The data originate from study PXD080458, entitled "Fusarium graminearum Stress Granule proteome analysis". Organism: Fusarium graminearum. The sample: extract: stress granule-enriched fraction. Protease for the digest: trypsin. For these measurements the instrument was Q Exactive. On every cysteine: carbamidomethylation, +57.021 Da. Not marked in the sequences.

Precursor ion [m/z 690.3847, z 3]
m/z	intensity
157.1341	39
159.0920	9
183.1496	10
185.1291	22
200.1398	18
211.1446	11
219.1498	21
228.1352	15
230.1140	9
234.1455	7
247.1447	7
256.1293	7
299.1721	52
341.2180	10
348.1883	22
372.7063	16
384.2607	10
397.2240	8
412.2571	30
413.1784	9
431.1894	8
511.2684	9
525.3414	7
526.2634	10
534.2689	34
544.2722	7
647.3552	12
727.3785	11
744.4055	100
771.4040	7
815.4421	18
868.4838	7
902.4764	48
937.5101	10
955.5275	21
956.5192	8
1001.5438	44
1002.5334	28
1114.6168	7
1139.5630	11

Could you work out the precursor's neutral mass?
By the relation M = (m/z − 1.00728) × 3, M is 2068.132 Da.

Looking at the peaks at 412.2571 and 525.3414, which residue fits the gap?
Gap of 113.0843 observed, consistent with residue mass 113.0841 for leucine or isoleucine (L/I).

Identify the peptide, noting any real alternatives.
AINILTQNSIVSAPLWNSK (99%)

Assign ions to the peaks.
y2 234.1455, y3 348.1883, y4 534.2689, y5 647.3552, y6 744.4055, y6(2+) 372.7063, y7 815.4421, y8 902.4764, y9 1001.5438, b2 185.1291, b3 299.1721, b4 412.2571, b5 525.3414, b8 868.4838, b9 955.5275, y6-17 727.3785, b9-18 937.5101, a2 157.1341, a4 384.2607, int. PL-28 183.1496, int. IN-28 200.1398, int. PL 211.1446, int. IN 228.1352, int. TQ 230.1140, int. SAP 256.1293, int. INI 341.2180, int. PLW 397.2240, int. TQNS 431.1894, int. PLWN 511.2684, imm. W 159.0920

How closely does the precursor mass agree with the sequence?
Error in ppm: +0.3 (calculated m/z 690.3845).

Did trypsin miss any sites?
No, none.

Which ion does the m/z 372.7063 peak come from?
Peak m/z 372.7063 -> y6(2+): the last 6 residues (PLWNSK), charge 2+.

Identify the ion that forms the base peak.
m/z: 744.4055 | Ion: y6 | Description: the last 6 residues (PLWNSK), charge 1+